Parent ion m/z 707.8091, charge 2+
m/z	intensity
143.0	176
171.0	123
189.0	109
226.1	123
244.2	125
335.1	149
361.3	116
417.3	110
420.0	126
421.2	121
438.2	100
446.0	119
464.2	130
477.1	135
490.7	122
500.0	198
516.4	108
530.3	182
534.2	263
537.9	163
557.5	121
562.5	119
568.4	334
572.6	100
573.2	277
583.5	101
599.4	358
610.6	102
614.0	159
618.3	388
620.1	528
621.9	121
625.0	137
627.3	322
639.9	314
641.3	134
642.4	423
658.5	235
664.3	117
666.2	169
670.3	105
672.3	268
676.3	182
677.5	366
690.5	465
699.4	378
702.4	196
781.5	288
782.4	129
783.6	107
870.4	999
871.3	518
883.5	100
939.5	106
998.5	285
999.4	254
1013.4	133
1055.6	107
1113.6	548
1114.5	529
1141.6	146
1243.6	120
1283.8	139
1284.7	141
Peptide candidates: {"MGIDKYNEEC[Carbamidomethyl]R": 0.99}
PTMs: carbamidomethylation on C10
Precursor error: +1.4 ppm
Intensity explained: 30%
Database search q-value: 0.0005
Residues the ladder does not order: Y6-E8, C10-R11
Marked peaks: 870.4 = y6, 1113.6 = y8, 871.3 = y6 iso1, 642.4 = y10++, 998.5 = y7, 500.0 = y7++, 614.0 = y9++, 335.1 = y2, 1284.7 = y10 iso1, 1283.8 = y10, 464.2 = y3, 171.0 = b2-H2O, 557.5 = y8++, 417.3 = b4, 189.0 = b2

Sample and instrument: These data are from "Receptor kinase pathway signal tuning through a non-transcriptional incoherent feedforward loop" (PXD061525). The sample originates from Arabidopsis thaliana. The study asks how CLE45 peptide signalling through the receptor kinase BAM3 regulates its downstream effector MAKR5 in Arabidopsis vascular development. MAKR5-GFP was immunoprecipitated from wild-type or bam3-2 backgrounds after mock or CLE45 treatment in three experiments (roots, seedlings, VISUAL-assay cotyledons). Interactors and MAKR5 phosphorylation were analysed by LC-MS/MS. Proteins were cut into peptides with trypsin. Note that the instrument was Orbitrap Fusion. MS2 resolution: low (0.5 m/z tolerance).